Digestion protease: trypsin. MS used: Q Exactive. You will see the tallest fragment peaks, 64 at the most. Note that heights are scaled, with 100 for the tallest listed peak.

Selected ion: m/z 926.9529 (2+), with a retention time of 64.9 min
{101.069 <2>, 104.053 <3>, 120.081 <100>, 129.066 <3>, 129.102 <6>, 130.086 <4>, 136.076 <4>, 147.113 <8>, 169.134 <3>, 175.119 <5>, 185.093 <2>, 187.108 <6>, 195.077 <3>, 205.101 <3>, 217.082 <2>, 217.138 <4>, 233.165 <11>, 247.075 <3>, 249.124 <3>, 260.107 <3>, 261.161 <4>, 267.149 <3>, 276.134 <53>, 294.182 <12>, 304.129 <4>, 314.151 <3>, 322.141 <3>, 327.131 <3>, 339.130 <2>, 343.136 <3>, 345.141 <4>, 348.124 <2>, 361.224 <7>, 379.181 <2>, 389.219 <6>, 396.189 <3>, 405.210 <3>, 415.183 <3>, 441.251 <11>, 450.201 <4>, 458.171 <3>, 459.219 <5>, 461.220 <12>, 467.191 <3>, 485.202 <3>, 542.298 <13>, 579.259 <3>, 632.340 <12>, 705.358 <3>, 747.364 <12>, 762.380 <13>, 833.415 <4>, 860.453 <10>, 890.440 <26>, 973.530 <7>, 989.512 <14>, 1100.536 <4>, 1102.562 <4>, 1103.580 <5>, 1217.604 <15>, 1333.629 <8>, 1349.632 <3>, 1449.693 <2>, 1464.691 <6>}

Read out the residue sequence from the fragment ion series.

The uncharged mass of the precursor at m/z 926.9529 (2+) is 1851.891 Da.

The y ions, taken from the C-terminus, build up from water plus a proton (19.018):
y1 147.113: +128.095 = K
y2 294.182: +147.069 = F
y3 441.251: +147.069 = F
y4 542.298: +101.047 = T
y5 705.358: +163.060 = Y
y6 762.380: +57.022 = G
y7 833.415: +71.035 = A
y8 890.440: +57.025 = G
y9 989.512: +99.072 = V
y(n) 1333.629: +344.117 = a stretch that the mass alone does not identify
Between the last y ion and the whole peptide (MH+): 519.27 = a stretch that the mass alone does not identify

b ladder (N-terminus first), start = proton (1.007):
b(n) 129.066: +128.059 = a gap that fits Q, or A + G (order open)
b(n) 276.134: +147.068 = F
b(n) 389.219: +113.085 = L/I

b 389.219 plus y 1333.629 differs from the neutral mass plus two protons by 131.06 = M

Putting the steps together: [128.059 Da]FLM[344.117 Da]VGAGYTFFK. This is not a full sequence. L is written for L/I.

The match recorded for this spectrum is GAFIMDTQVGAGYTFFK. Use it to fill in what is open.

- GA: calculated 128.059, observed 128.059
- DTQ: calculated 344.133, observed 344.117
The peptide's calculated mass is 1851.887 Da.

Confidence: very strong, 99%
Explained peaks:
* 120.081 = imm(F)
* 276.134 = b3
* 890.440 = y8
* 989.512 = y9
* 542.298 = y4
* 762.380 = y6
* 294.182 = y2
* 441.251 = y3
* 233.165 = int FI-CO
* 147.113 = y1
* 1333.629 = y12
* 361.224 = a4
* 389.219 = b4
* 129.102 = y1-H2O
* 1464.691 = y13
* 136.076 = imm(Y)
* 345.141 = int DTQ
* 833.415 = y7
* 1100.536 = y10-NH3
* 261.161 = int FI
* 130.086 = y1-NH3
* 304.129 = int GYT-H2O
* 705.358 = y5
* 396.189 = int TFF
* 249.124 = int TF
* 129.066 = b2
* 322.141 = int GYT
* 247.075 = int MD
* 327.131 = int DTQ-H2O
* 104.053 = imm(M)
* 217.082 = int DT
* 101.069 = a2
* 348.124 = int MDT
Looks chimeric with: ETGNTMDELIDNLTER/2 at m/z 925.93, with y1 175.119, y3 405.210, y5 632.340, y6 747.364, y7 860.453, y8 973.530, y10 1217.604, y12 1449.693